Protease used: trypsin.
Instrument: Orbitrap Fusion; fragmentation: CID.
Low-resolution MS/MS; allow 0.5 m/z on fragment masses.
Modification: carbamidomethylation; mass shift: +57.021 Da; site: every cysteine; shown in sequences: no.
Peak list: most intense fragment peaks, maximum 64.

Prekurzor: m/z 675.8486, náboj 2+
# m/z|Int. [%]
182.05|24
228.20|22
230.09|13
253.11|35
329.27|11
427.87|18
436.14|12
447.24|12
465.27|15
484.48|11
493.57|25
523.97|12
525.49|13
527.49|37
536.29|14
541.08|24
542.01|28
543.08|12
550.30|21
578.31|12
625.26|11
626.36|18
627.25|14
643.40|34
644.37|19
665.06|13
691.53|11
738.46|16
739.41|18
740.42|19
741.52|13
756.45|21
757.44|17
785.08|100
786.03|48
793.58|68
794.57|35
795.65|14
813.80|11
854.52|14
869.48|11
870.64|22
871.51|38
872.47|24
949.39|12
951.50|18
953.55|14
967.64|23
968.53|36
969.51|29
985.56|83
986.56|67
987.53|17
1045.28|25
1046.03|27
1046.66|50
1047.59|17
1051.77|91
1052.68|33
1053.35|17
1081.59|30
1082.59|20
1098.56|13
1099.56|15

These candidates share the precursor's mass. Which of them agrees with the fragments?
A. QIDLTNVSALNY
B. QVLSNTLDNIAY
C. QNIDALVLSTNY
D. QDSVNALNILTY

Pick B, QVLSNTLDNIAY. b and y ions with a match: 2 for A, 10 for B, 3 for C and 1 for D.

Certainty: 99%
Peak annotations:
| m/z | ion |
|---|---|
| 182.05 | y(1) |
| 228.20 | b(2) |
| 253.11 | y(2) |
| 578.31 | y(5)-NH3 |
| 625.26 | b(6)-H2O |
| 626.36 | b(6)-NH3 |
| 643.40 | b(6) |
| 644.37 | b(6) 13C |
| 738.46 | b(7)-H2O |
| 739.41 | b(7)-NH3 |
| 756.45 | b(7) |
| 854.52 | b(8)-NH3 |
| 871.51 | b(8) |
| 872.47 | b(8) 13C |
| 968.53 | b(9)-NH3 |
| 985.56 | b(9) |
| 1081.59 | b(10)-NH3 |
| 1082.59 | b(10)-NH3 13C |
| 1098.56 | b(10) |